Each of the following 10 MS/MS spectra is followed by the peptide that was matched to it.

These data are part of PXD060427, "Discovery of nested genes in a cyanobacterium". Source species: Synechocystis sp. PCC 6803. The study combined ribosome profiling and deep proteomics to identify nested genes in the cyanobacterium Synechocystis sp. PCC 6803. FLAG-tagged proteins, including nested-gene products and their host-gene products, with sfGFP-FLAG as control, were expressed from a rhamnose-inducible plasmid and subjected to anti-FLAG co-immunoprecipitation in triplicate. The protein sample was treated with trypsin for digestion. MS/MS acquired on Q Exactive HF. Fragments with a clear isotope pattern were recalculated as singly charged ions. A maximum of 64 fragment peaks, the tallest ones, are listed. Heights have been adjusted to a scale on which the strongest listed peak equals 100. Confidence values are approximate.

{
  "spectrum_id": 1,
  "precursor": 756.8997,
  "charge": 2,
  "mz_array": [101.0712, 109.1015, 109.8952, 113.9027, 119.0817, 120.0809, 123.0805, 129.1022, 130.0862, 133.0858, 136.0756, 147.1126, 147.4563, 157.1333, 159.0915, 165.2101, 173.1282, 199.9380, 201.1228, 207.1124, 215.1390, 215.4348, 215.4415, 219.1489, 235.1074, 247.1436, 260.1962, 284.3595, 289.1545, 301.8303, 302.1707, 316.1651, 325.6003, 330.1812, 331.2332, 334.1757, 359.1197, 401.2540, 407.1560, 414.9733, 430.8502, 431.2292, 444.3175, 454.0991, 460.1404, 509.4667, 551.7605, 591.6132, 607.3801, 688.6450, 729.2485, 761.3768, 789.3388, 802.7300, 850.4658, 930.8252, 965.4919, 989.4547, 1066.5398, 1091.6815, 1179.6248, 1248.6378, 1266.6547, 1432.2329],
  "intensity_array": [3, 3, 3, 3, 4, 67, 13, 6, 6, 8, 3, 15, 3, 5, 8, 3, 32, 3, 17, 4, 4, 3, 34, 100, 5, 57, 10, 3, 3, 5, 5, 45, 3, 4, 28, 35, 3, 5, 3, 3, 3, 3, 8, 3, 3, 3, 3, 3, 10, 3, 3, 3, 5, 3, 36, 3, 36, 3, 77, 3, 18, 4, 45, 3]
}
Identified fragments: a2 (219.15); y10 (1066.54); F immonium (120.08); b2 (247.14); y12 (1266.65); b3-H2O (316.17); y9 (965.49); y8 (850.47); b3 (334.18); internal SL-CO (173.13); y3 (331.23); y11 (1179.62); internal SL (201.12); y1 (147.11); y5 (607.38); y2 (260.20); y4 (444.32); y1-H2O (129.10); y1-NH3 (130.09); internal SLT (302.17); internal FS (235.11); internal FS-CO (207.11); y12-H2O (1248.64); internal LT (215.14); internal DGGE (359.12); Y immonium (136.08); internal GGEY (407.16)
Sequences that fit:
* VFSLTDGGEYIALK (99%)

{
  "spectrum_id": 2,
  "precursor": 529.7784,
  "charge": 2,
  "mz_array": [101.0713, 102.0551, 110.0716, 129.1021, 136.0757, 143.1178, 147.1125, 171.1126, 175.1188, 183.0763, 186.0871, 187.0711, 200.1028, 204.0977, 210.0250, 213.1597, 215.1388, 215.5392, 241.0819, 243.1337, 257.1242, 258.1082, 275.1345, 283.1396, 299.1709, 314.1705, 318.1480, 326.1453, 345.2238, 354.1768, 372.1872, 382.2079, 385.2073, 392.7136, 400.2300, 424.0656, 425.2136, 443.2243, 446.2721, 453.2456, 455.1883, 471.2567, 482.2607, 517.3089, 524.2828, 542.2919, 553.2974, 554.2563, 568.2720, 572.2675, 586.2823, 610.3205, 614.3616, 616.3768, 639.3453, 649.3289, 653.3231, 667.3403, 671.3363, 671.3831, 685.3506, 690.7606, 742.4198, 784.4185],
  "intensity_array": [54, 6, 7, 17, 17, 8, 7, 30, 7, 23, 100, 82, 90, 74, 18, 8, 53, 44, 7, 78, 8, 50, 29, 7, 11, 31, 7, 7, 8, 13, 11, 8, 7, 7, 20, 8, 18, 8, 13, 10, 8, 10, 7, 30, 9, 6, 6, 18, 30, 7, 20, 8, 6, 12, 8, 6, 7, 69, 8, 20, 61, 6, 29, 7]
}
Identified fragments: y2-H2O (186.09); internal AQ (200.10); y2-NH3 (187.07); b2 (243.13); y2 (204.10); b8-H2O (667.34); b8 (685.35); Q immonium (101.07); a2 (215.14); y3-NH3 (258.11); b3 (314.17); b7-H2O (568.27); internal VA (171.11); y3 (275.13); b7 (586.28); internal VAQ (299.17); internal VA-CO (143.12); y3-H2O (257.12); b4 (385.21); b9 (784.42); E immonium (102.06); y6-H2O (542.29)
Sequences that fit:
* IEAAGGSVVAQG (99%)

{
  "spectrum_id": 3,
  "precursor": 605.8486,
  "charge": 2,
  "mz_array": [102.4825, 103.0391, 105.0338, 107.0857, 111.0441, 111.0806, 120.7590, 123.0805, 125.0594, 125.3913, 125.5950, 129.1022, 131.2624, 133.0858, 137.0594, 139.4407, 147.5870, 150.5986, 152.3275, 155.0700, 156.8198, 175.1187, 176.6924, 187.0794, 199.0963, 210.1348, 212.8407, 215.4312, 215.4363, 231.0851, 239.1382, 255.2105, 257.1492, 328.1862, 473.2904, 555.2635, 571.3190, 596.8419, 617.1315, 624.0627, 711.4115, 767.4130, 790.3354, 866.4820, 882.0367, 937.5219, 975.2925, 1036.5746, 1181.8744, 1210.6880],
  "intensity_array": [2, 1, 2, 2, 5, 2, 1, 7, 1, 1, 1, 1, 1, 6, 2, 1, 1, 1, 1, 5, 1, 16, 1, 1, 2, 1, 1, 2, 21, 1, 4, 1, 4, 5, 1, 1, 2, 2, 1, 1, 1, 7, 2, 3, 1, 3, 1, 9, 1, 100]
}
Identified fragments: prec (1210.69); y1 (175.12); b10 (1036.57); y7-NH3 (767.41); b3 (328.19); b2 (257.15); b2-H2O (239.14); y9-NH3 (937.52); y8-NH3 (866.48); prec-H2O(2+) (596.84); y5 (571.32); b7 (711.41)
Sequences that fit:
* [Acetyl]-TIAVGRAPVER (99%)

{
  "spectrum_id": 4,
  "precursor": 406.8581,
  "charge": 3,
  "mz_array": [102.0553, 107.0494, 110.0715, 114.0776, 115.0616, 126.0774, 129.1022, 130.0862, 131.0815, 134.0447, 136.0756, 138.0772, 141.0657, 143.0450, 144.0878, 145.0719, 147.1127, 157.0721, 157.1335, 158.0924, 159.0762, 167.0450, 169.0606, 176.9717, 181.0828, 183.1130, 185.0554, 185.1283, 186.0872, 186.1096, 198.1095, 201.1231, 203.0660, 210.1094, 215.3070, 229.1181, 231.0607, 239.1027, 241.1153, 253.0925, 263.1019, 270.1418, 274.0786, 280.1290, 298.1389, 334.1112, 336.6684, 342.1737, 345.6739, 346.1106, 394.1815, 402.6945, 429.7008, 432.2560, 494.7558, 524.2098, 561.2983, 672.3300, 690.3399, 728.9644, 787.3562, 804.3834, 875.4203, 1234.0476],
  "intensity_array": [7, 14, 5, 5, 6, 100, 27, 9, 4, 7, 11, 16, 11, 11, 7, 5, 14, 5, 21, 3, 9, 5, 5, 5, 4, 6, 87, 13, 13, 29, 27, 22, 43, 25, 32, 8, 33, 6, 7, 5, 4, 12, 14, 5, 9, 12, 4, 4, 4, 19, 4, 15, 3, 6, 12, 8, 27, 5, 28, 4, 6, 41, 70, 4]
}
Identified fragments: y7 (875.42); a2 (203.07); y6 (804.38); b2 (231.06); y5 (690.34); y1-H2O (129.10); y4 (561.30); y6(2+) (402.69); y1 (147.11); y8(2+) (494.76); y1-NH3 (130.09); E immonium (102.06); y3 (432.26); y6-NH3 (787.36); y5-H2O (672.33); y5-H2O(2+) (336.67); y6-NH3(2+) (394.18); y5(2+) (345.67); y7-NH3(2+) (429.70)
Sequences that fit:
* DDLANEEREK (99%)

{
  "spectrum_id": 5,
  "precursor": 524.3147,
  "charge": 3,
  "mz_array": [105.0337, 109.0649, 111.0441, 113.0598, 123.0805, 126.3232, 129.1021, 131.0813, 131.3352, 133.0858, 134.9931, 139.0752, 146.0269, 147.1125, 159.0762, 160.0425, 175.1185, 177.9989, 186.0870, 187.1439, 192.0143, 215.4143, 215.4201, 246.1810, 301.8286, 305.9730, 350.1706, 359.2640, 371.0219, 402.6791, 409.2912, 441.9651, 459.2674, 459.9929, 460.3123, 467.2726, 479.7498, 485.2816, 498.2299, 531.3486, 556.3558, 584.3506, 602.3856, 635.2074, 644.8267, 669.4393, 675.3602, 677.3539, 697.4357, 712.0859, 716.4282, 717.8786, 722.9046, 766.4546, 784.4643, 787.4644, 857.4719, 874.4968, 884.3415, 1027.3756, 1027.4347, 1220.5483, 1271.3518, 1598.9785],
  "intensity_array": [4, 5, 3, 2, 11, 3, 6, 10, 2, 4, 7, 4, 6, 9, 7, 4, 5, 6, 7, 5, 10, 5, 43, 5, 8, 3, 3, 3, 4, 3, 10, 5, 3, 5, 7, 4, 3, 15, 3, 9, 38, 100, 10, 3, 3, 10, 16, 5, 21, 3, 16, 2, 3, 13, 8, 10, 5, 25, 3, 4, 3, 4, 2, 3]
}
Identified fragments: b6 (584.35); a6 (556.36); y9 (874.50); b7 (697.44); y7 (716.43); b5 (485.28); b8-H2O (766.45); y8 (787.46); internal AS-CO (131.08); a7 (669.44); y6 (602.39); y1 (147.11); y5 (531.35); b8 (784.46); internal AS (159.08); y4 (460.31); internal AN (186.09); y1-H2O (129.10); y2 (246.18); y9-NH3 (857.47); b5-H2O (467.27); y3 (359.26)
Sequences that fit:
* VRAASVISANAATIVK (99%)

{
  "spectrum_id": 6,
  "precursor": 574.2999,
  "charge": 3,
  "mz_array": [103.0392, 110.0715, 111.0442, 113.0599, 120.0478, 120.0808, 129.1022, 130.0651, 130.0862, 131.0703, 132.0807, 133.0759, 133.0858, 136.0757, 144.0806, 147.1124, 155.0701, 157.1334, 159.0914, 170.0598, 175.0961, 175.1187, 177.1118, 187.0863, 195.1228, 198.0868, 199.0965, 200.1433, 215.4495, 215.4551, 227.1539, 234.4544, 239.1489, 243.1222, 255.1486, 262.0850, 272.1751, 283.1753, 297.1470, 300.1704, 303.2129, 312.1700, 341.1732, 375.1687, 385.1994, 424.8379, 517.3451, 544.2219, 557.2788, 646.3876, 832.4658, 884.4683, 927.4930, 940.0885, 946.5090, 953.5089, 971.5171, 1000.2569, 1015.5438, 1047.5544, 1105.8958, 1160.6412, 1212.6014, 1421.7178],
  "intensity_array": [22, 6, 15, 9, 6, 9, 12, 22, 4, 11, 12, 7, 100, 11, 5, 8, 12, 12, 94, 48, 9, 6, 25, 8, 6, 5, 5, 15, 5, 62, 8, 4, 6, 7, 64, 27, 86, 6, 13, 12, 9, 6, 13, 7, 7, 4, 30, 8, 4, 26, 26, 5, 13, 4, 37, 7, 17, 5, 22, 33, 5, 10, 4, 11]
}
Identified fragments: W immonium (159.09); a2 (272.18); y7 (946.51); y8 (1047.55); y4 (517.35); internal GGM[Oxidation] (262.09); y5 (646.39); y6 (832.47); y1-H2O (129.10); b2 (300.17); y12 (1421.72); y9 (1160.64); y2 (303.21); y1 (147.11); internal LGGM[Oxidation] (375.17); y1-NH3 (130.09)
Sequences that fit:
* WLGGM[Oxidation]LTNWETIRK (99%)

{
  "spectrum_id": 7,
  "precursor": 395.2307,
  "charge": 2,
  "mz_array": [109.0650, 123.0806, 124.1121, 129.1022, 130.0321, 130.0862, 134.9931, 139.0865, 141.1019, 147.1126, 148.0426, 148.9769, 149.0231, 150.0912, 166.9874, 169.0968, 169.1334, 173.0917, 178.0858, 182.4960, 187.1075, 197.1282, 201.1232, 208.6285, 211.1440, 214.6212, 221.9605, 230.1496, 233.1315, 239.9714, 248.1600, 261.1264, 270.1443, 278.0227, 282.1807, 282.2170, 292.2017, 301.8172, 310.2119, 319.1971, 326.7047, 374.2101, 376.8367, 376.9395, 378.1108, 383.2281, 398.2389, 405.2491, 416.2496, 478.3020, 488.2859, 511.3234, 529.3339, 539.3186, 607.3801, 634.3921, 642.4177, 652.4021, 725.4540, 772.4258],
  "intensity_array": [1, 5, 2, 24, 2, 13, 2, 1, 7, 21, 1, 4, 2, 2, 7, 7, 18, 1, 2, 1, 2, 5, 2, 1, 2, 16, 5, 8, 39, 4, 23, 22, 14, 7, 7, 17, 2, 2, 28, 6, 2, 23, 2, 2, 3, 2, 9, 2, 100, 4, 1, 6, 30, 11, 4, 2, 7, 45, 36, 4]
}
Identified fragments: y4 (416.25); a2 (233.13); y5 (529.33); b3-CH4SO (310.21); y1-H2O (129.10); y2 (248.16); b3 (374.21); b2 (261.13); y1 (147.11); internal PAT (270.14); y1-NH3 (130.09); y4-H2O (398.24); y2-H2O (230.15); y6 (642.42); internal PA (169.10); internal IPA (282.18); internal PA-CO (141.10); y5-H2O (511.32); y3 (319.20); b2-CH4SO (197.13); b5-CH4SO (478.30); internal IPAT (383.23); internal IP (211.14); y4(2+) (208.63); internal AT (173.09)
Sequences that fit:
* M[Oxidation]LIPATK (99%)

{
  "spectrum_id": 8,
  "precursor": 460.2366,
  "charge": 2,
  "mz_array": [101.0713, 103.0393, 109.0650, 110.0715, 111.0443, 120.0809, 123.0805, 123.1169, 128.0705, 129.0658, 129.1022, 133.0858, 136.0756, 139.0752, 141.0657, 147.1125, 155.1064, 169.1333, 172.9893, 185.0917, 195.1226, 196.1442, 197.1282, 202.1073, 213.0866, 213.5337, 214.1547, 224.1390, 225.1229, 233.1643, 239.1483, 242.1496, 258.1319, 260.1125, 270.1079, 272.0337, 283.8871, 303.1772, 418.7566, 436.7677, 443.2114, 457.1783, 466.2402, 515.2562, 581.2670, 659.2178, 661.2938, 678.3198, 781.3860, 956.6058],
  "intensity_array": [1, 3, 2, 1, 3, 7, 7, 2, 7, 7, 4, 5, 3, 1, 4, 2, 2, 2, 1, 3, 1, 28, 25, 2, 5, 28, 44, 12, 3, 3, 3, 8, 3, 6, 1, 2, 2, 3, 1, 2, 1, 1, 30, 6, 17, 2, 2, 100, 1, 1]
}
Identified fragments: y6 (678.32); a2 (214.15); y4 (466.24); y5 (581.27); b2-H2O (224.14); b2 (242.15); internal GA (129.07); internal PD (213.09); Y immonium (136.08); b2-NH3 (225.12); internal PD-CO (185.09); y6-NH3 (661.29); internal PDG (270.11); a1 (101.07)
Sequences that fit:
* QLPDGARY (90%)

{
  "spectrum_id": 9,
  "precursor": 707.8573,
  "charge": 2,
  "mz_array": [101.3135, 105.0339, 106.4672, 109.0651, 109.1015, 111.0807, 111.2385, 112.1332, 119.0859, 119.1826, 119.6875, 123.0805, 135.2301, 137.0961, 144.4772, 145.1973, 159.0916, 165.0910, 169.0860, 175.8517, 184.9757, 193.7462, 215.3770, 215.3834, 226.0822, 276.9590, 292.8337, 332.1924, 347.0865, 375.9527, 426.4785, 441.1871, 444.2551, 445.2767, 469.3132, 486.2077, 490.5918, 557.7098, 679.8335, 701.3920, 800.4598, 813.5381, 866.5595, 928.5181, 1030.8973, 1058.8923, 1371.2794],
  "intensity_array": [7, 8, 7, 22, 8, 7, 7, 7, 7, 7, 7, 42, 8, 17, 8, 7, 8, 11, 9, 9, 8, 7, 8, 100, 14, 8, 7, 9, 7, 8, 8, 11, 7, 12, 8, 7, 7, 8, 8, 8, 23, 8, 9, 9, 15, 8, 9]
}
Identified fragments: y7 (800.46); b2-H2O (226.08); y4 (445.28); y8 (928.52); y3 (332.19); y6 (701.39); W immonium (159.09)
Sequences that fit:
* ENGWQVQQIANK (90%)

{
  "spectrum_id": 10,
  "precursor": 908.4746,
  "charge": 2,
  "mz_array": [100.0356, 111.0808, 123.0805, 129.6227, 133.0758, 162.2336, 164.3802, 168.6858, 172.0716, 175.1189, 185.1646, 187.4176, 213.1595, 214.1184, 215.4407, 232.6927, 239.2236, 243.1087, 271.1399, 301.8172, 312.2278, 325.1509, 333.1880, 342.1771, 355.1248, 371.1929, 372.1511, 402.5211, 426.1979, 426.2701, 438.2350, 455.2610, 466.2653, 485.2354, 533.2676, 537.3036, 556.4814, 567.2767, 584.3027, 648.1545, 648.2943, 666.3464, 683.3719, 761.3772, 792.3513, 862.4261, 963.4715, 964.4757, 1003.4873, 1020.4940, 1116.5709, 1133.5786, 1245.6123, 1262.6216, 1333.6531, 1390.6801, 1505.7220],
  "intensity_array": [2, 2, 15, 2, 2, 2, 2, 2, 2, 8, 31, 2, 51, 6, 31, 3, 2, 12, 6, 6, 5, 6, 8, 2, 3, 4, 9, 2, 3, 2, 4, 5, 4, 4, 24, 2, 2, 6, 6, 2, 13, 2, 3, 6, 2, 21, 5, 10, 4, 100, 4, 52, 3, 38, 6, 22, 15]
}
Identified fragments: y10 (1020.49); y11 (1133.58); b2 (213.16); y12 (1262.62); a2 (185.16); y5 (533.27); y14 (1390.68); y8 (862.43); y6 (648.29); internal NGA (243.11); internal NGAE (372.15); y1 (175.12); y3 (333.19); y13 (1333.65); internal VNG (271.14); y7 (761.38); internal VN (214.12); y9 (963.47); b3 (312.23); b5-NH3 (466.27); internal GAEL (371.19); b7 (683.37); b7-NH3 (666.35); internal VNGA (342.18); b6-NH3 (537.30); b4 (426.27); internal NG (172.07)
Sequences that fit:
* VLVNGAELGTTIDAESAR (99%)